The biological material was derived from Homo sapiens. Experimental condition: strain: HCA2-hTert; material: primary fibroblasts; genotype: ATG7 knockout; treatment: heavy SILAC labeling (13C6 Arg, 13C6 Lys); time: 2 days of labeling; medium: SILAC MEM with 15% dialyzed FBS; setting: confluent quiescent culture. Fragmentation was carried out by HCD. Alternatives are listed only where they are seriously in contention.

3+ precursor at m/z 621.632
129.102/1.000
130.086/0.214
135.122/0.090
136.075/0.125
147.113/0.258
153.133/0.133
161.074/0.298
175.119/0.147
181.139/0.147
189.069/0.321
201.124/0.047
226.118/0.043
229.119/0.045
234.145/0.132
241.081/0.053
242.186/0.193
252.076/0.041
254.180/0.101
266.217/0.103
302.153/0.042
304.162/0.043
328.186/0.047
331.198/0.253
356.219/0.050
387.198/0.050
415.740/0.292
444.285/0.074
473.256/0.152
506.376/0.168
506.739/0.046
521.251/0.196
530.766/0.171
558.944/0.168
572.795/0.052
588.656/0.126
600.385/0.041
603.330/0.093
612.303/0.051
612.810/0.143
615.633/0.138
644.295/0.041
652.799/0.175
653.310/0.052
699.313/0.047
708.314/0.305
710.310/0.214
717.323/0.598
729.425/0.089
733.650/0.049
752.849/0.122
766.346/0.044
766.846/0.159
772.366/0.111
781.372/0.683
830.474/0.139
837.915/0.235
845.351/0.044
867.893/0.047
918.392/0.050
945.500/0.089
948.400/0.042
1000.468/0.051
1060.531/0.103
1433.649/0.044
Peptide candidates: {"GMLKEEDDDTERLPSK": "almost certain"}
Molecular formula: C76H127N21O31S; Theoretical neutral mass: 1861.8728 Da; Share of listed intensity explained: 75%; Bond coverage: 13 of 15; Protein match: Protein canopy homolog 4 (CNPY4, Q8N129); Protein positions: 22-37
Annotation: 147.113 y1, 234.145 y2, 331.198 y3, 444.285 y4, 600.385 y5, 729.425 y6, 830.474 y7, 415.740 y7^2, 945.500 y8, 473.256 y8^2, 1060.531 y9, 530.766 y9^2, 652.799 y11^2, 1433.649 y12, 717.323 y12^2, 781.372 y13^2, 521.251 y13^3, 837.915 y14^2, 558.944 y14^3, 189.069 b2, 302.153 b3, 918.392 b8, 710.310 b12^2, 766.846 b13^2, 129.102 y1-H2O, 130.086 y1-NH3, 644.295 y11-NH3^2, 708.314 y12-H2O^2, 772.366 y13-H2O^2, 161.074 a2, 615.633 precursor-H2O^3, 242.186 internal LK, 387.198 internal TER